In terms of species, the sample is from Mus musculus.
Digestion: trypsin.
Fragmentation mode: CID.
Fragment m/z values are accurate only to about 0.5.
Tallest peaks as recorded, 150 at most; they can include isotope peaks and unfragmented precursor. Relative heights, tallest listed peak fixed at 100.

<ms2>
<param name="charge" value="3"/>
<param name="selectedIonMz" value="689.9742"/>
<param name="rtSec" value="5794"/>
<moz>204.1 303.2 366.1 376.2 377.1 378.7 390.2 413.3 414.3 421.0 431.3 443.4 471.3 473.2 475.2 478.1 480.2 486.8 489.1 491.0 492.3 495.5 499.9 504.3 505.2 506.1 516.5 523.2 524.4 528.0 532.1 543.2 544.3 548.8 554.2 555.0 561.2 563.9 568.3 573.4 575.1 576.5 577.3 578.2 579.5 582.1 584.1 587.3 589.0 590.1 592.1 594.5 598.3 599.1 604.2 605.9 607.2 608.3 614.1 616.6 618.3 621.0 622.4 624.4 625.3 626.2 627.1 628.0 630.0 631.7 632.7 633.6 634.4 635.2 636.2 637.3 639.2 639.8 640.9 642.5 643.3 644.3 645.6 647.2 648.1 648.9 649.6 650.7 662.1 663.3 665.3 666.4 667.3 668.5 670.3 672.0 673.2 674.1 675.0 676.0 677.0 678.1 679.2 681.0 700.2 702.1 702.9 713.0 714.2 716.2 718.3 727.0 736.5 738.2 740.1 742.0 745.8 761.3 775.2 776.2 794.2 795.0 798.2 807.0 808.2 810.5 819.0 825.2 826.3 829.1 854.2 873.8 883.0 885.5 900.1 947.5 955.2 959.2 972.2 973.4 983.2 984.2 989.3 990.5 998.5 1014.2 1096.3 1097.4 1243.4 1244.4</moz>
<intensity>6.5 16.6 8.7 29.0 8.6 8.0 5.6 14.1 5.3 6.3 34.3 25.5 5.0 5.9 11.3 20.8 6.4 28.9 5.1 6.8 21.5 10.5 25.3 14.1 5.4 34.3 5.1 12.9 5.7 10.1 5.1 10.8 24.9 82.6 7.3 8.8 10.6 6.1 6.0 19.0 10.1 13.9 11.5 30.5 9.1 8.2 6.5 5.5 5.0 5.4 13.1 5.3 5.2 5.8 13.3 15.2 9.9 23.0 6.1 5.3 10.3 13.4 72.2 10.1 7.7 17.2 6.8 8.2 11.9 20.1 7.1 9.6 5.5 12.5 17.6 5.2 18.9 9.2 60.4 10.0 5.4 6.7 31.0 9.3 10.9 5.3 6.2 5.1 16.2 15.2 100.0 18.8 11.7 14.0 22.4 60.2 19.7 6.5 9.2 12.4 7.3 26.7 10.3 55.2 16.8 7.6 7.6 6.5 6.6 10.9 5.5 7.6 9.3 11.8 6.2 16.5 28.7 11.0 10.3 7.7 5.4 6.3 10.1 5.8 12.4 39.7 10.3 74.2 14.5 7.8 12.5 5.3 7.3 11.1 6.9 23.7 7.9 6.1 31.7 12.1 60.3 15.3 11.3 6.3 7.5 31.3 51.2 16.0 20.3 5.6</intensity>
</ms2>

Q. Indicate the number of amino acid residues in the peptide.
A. Residues: 14.

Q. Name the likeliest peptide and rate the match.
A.
1) (tmt)-QAS(ph)EEELFC(cam)SFQQR - 99%

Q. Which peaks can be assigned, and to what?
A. y2 303.2, y3 431.3, y4 578.2, y5 665.3, y6 825.2, y7 972.2, y7²⁺ 486.8, y8²⁺ 543.2, y10²⁺ 672.0, b5 854.2, b6 983.2, b7 1096.3, b7²⁺ 548.8, b8 1243.4, b8²⁺ 622.4, b10²⁺ 745.8, b13²⁺ 947.5, y4-NH3 561.2, y6-NH3 808.2, b7-H3PO4 998.5, b7-H3PO4²⁺ 499.9, b8-H3PO4²⁺ 573.4, b11-H2O²⁺ 810.5, y5+i 666.4, y6+i 826.3, b6+i 984.2, b7+i 1097.4, b8+i 1244.4